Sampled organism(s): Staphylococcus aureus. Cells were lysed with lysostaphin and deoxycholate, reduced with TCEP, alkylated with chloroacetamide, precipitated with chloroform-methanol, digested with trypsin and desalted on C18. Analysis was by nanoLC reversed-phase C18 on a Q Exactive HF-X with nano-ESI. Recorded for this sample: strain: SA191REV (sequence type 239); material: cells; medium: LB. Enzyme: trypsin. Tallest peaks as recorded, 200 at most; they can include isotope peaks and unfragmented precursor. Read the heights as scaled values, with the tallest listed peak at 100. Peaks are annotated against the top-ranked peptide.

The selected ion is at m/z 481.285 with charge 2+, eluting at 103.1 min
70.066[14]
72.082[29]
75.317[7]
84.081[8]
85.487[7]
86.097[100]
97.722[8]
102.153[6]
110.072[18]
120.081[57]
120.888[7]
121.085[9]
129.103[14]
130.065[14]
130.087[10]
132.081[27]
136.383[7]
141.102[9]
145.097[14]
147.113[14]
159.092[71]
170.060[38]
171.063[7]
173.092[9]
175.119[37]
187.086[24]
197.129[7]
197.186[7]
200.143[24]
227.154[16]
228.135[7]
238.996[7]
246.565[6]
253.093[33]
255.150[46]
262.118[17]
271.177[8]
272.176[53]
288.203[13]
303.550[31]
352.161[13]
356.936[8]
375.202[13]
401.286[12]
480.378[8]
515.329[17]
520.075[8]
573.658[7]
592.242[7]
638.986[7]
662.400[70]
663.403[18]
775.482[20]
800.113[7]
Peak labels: 86.097 (Imm-L/I) | 159.092 (Imm-W) | 662.400 (y5) | 120.081 (Imm-F) | 272.176 (a2) | 175.119 (y1) | 775.482 (y6) | 663.403 (y5+i) | 515.329 (y4) | 262.118 (internal FN) | 288.203 (y2) | 375.202 (internal IFN) | 401.286 (y3) | 121.085 (Imm-F+i) | 271.177 (y2-NH3) | 228.135 (internal NL)
Match: WIFNLIR
Est. probability: 99%
Modified residues: none
Elemental formula: C48H72N12O9
Monoisotopic mass: 960.5545 Da
Matched intensity: 50%
Bonds covered: 6 of 6